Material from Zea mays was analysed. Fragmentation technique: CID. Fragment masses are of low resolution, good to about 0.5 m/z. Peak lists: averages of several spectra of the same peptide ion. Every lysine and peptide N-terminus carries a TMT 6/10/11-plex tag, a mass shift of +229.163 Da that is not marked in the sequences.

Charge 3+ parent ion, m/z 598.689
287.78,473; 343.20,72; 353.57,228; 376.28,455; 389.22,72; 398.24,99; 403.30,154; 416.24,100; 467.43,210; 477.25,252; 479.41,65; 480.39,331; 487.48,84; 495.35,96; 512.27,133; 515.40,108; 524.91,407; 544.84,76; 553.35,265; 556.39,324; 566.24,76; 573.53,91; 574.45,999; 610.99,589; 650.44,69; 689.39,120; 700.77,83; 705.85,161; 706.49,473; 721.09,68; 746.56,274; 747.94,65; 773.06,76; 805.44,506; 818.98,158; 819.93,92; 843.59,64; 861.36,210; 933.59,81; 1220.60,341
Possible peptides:
- HLIIVQDGDPTK, 99%
Bond coverage: 9 of 11
Source protein: Probable UDP-arabinopyranose mutase 1 (UPTG, P80607)
Taxon: Zea mays
Peak annotations:
287.78,473 <y3 2+>; 343.20,72 <?>; 353.57,228 <b4 2+>; 376.28,455 <y1>; 389.22,72 <?>; 398.24,99 <?>; 403.30,154 <b5 2+>; 416.24,100 <?>; 467.43,210 <b6 2+>; 477.25,252 <y2>; 479.41,65 <?>; 480.39,331 <b2>; 487.48,84 <?>; 495.35,96 <y7 2+>; 512.27,133 <?>; 515.40,108 <?>; 524.91,407 <b7 2+>; 544.84,76 <?>; 553.35,265 <b8 2+>; 556.39,324 <y3-H2O>; 566.24,76 <?>; 573.53,91 <?>; 574.45,999 <y3>; 610.99,589 <b9 2+>; 650.44,69 <b10-H2O 2+>; 689.39,120 <y4>; 700.77,83 <?>; 705.85,161 <?>; 706.49,473 <b4>; 721.09,68 <?>; 746.56,274 <y5>; 747.94,65 <?>; 773.06,76 <?>; 805.44,506 <b5>; 818.98,158 <?>; 819.93,92 <?>; 843.59,64 <y6-H2O>; 861.36,210 <y6>; 933.59,81 <b6>; 1220.60,341 <b9>